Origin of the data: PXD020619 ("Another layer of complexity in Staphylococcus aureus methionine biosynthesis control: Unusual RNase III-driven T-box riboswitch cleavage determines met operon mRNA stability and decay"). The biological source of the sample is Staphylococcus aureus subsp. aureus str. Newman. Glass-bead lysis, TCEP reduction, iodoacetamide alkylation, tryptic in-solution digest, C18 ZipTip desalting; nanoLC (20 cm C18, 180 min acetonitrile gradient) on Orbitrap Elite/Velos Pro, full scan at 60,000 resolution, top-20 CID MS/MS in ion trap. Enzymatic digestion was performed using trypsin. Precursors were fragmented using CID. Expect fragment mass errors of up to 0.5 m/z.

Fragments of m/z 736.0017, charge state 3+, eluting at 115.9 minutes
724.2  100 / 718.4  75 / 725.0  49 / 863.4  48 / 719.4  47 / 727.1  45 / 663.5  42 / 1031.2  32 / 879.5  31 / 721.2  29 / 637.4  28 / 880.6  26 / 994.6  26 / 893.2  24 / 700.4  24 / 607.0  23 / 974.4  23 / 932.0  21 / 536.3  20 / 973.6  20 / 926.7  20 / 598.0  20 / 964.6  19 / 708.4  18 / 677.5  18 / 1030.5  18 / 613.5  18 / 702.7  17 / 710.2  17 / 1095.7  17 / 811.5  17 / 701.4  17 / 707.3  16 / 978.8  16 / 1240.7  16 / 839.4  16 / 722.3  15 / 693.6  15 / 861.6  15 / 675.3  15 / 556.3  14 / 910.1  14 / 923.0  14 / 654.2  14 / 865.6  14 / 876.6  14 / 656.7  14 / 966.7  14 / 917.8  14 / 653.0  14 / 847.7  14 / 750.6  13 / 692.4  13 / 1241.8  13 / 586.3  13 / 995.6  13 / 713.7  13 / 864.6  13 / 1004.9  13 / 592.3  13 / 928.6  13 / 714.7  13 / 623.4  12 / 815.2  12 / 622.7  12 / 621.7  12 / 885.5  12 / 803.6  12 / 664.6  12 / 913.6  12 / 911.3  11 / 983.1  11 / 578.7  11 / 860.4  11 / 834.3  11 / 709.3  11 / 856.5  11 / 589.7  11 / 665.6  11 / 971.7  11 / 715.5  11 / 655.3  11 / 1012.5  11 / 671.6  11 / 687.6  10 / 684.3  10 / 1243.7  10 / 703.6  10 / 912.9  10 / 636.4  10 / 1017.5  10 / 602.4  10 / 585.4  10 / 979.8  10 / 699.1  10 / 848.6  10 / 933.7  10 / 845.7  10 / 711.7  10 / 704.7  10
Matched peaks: {"585.4": "y4", "700.4": "y5", "863.4": "y6", "994.6": "y7", "1095.7": "y8", "671.6": "y10++", "636.4": "b5", "750.6": "b6", "865.6": "b7", "964.6": "b8", "556.3": "b9++", "607.0": "b10++", "811.5": "b13++", "893.2": "b14++", "966.7": "b15++", "663.5": "b11-H2O++", "864.6": "y6 isotope", "995.6": "y7 isotope"}
Sequence: QHQIENDVFTMYDYFQK (confident, 99%)
Mods: none
Formula: C100H140N24O31S
Mass error: -0.2 ppm
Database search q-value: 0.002
Protein: Uncharacterized protein (NWMN_0526, A0A0H3K768)
Organism: Staphylococcus aureus
Order not fixed by the main ion series: Q1-E5, Q16-K17